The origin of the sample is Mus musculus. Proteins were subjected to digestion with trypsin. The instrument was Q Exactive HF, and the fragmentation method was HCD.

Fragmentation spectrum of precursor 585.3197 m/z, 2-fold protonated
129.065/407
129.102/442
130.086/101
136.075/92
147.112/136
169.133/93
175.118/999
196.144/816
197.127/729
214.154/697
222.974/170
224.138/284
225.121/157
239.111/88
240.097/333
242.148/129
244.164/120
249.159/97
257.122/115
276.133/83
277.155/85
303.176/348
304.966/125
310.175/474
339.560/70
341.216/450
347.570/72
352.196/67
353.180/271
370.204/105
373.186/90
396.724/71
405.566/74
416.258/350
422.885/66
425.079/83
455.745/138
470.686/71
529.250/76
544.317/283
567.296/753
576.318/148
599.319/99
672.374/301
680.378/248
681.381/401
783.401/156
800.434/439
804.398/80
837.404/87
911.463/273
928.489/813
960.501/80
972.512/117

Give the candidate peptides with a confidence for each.
QIQQQQLQR
Assignment confidence: very high
Also possible: none in contention

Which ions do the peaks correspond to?
175.118 y1 | 928.489 y7 | 214.154 a2 | 800.434 y6 | 416.258 y3 | 303.176 y2 | 672.374 y5 | 224.138 b2-H2O | 544.317 y4 | 911.463 y7-NH3 | 353.180 b3-NH3 | 225.121 b2-NH3 | 783.401 y6-NH3 | 576.318 parent-H2O²⁺ | 242.148 b2 | 257.122 int(QQ) | 370.204 b3 | 352.196 b3-H2O